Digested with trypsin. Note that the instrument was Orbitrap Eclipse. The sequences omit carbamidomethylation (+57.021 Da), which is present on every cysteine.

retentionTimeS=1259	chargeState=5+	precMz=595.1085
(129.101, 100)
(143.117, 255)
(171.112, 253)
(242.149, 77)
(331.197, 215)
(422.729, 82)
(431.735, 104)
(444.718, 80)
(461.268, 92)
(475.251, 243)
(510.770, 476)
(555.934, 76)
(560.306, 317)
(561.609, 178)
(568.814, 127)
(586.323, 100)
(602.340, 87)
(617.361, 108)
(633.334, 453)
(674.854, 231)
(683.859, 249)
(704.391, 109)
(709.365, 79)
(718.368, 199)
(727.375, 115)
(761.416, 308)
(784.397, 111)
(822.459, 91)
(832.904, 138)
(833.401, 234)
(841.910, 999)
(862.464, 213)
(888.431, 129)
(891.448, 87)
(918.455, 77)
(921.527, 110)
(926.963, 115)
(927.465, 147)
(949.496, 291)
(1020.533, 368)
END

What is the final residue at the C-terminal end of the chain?
Residue: lysine (K).

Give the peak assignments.
* 129.101 = y_1-H2O
* 143.117 = internal VA-CO
* 171.112 = internal VA
* 242.149 = internal AVA
* 331.197 = y_3
* 422.729 = y_9-H2O^2
* 431.735 = y_9^2
* 461.268 = b_8^2
* 475.251 = y_10^2
* 510.770 = y_11^2
* 560.306 = y_12^2
* 561.609 = b_16^3
* 568.814 = b_11^2
* 617.361 = y_6
* 633.334 = b_12^2
* 674.854 = b_13-H2O^2
* 683.859 = b_13^2
* 704.391 = y_7
* 718.368 = b_14-H2O^2
* 727.375 = b_14^2
* 761.416 = y_8
* 784.397 = b_15^2
* 822.459 = b_7
* 832.904 = b_16-H2O^2
* 833.401 = b_16-NH3^2
* 841.910 = b_16^2
* 862.464 = y_9
* 891.448 = b_17^2
* 918.455 = y_19^2
* 921.527 = b_8
* 926.963 = b_18^2
* 927.465 = b_18^2 13C
* 949.496 = y_10
* 1020.533 = y_11

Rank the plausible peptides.
KVSRDVHVGSAETSNDVAVASTGSGTKPSK
Match probability: 99%
Other contenders: none

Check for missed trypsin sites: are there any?
2, after K1 and R4.

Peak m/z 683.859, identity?
The m/z 683.859 peak is b_13^2, meaning the first 13 residues (KVSRDVHVGSAET), charge 2+.

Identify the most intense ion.
The ion b_16^2 accounts for m/z 841.910: the first 16 residues (KVSRDVHVGSAETSND), charge 2+.